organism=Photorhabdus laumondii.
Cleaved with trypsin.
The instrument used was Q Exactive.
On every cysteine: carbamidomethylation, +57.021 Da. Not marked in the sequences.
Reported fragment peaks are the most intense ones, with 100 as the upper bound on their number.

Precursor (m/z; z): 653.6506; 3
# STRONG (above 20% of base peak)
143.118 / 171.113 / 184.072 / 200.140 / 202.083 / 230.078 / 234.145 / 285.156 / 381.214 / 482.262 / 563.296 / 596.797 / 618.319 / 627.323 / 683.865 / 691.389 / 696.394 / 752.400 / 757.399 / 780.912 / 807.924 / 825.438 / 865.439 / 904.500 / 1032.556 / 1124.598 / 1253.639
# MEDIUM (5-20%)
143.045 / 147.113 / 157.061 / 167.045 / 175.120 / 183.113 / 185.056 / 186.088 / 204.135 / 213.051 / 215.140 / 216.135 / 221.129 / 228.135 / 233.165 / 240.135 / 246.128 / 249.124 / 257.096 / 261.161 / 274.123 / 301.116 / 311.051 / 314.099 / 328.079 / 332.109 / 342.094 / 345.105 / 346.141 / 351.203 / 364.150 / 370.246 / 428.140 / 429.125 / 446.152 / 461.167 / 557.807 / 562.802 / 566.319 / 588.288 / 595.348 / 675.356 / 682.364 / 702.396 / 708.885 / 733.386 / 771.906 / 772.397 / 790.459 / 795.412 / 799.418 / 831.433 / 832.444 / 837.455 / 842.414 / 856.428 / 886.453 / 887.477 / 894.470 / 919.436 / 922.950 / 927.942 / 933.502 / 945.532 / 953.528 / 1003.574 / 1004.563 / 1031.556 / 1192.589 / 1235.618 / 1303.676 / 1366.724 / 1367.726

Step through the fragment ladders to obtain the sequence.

Converting the precursor at m/z 653.6506 (3+) to neutral mass gives 1957.930 Da.

y ladder from the C-terminus, baseline water + proton = 19.018:
y1 147.113: +128.095 = K
y2 234.145: +87.032 = S
y3 381.214: +147.069 = F
y4 482.262: +101.048 = T
y5 595.348: +113.086 = L/I
y6 696.394: +101.046 = T
y7 825.438: +129.044 = E
y8 953.528: +128.090 = K
y10 1124.598: +171.070 = a gap, perhaps G + N
y11 1253.639: +129.041 = E
y12 1366.724: +113.085 = L/I
Last y ion to whole peptide (MH+): 592.21 = a stretch that the mass alone does not identify

b ladder from the N-terminus, baseline proton = 1.007:
b2 230.078: +229.071 = a gap, perhaps D + N
b3 345.105: +115.027 = D
b4 446.152: +101.047 = T

Across the two ladders, b 446.152 to the complement of y 1366.724: 147.07 = F

What the steps support is [gap 229.071]DTFLE[gap 171.070]KETLTFSK; they leave the rest open. L stands for leucine or isoleucine, which have the same mass.

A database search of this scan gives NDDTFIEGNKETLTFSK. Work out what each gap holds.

ND weighs 229.070, for the gap of 229.071.
GN weighs 171.064, for the gap of 171.070.
Its calculated mass is 1957.927 Da, and the precursor gives 1957.930.

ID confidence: very high
Peak labels:
| m/z | ion |
|---|---|
| 147.113 | y1 |
| 202.083 | a2 |
| 213.051 | b2-NH3 |
| 216.135 | y2-H2O |
| 230.078 | b2 |
| 234.145 | y2 |
| 301.116 | internal EGN |
| 314.099 | internal DDT-H2O |
| 328.079 | b3-NH3 |
| 332.109 | internal DDT |
| 345.105 | b3 |
| 346.141 | internal DTF-H2O |
| 364.150 | internal DTF |
| 381.214 | y3 |
| 428.140 | b4-H2O |
| 429.125 | b4-NH3 |
| 446.152 | b4 |
| 482.262 | y4 |
| 562.802 | y10^2 |
| 595.348 | y5 |
| 618.319 | y11-H2O^2 |
| 627.323 | y11^2 |
| 675.356 | y12-NH3^2 |
| 683.865 | y12^2 |
| 696.394 | y6 |
| 757.399 | y13^2 |
| 799.418 | y14-NH3^2 |
| 807.924 | y14^2 |
| 825.438 | y7 |
| 856.428 | y15-H2O^2 |
| 865.439 | y15^2 |
| 922.950 | y16^2 |
| 953.528 | y8 |
| 1124.598 | y10 |
| 1235.618 | y11-H2O |
| 1253.639 | y11 |
| 1366.724 | y12 |
| 1367.726 | y12 iso1 |
Further peaks fit a co-eluting peptide: VANLGSLGDQVNVKPGYAR [z=3] - b2 171.113, y1 175.120, b3 285.156, y5 563.296, y6 691.389, y7 790.459, y8 904.500, y9 1003.574, y12 1303.676